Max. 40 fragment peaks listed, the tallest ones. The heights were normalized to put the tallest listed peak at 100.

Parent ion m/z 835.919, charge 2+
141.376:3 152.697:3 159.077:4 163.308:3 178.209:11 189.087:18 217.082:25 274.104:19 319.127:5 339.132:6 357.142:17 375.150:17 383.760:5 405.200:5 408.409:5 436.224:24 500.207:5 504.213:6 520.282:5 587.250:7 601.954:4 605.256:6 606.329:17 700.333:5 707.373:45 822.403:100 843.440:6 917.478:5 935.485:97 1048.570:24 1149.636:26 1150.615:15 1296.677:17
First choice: SEGTFTIIDTGIGMTK
Match confidence: 99%
Runners-up: none found
Formula: C72H119N17O26S | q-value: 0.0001 | Protein match: Heat shock protein 83 (LOC113496266, A0A7E5VSK5) | Residues: 80-95 | Protein's organism: Trichoplusia ni | Observed mass: 1669.823 Da | Order not fixed by the main ion series: S1-E2, G11-I12, G13-K16
Peaks accounted for:
822.403	y8
935.485	y9
707.373	y7
1149.636	y11
217.082	b2
436.224	y4
1048.570	y10
274.104	b3
189.087	a2
1296.677	y12
357.142	b4-H2O
606.329	y6
375.150	b4
504.213	b5-H2O
605.256	b6-H2O
917.478	y9-H2O
159.077	int(GT)

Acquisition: Species in the dataset: Spodoptera frugiperda and Trichoplusia ni. Protease used: trypsin. Fragments with a clear isotope pattern were recalculated as singly charged ions.